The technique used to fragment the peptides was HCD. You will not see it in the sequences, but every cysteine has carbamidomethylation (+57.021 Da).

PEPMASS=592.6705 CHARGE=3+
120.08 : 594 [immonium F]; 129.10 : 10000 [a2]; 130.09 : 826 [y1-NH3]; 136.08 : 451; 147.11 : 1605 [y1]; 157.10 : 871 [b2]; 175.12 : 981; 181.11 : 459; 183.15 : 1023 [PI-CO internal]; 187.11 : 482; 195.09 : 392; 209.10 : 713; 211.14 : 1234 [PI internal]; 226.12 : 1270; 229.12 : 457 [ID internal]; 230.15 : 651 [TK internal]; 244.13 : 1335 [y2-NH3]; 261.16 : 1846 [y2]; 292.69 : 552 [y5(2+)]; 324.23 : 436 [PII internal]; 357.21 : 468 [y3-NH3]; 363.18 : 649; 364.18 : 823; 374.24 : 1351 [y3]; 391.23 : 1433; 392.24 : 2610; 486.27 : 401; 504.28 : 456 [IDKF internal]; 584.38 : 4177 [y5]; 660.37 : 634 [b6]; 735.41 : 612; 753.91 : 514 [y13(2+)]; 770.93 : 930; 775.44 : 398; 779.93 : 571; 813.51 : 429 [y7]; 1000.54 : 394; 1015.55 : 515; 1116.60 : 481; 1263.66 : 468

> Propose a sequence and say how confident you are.
GVIDKFTSDTKPIINK, probability 99%

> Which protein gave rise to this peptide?
Nuclear pore complex protein Nup93 (NUP93, Q8N1F7), residues 596 to 611.

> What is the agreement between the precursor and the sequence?
Theory gives m/z 592.6682; the error is then +3.8 ppm.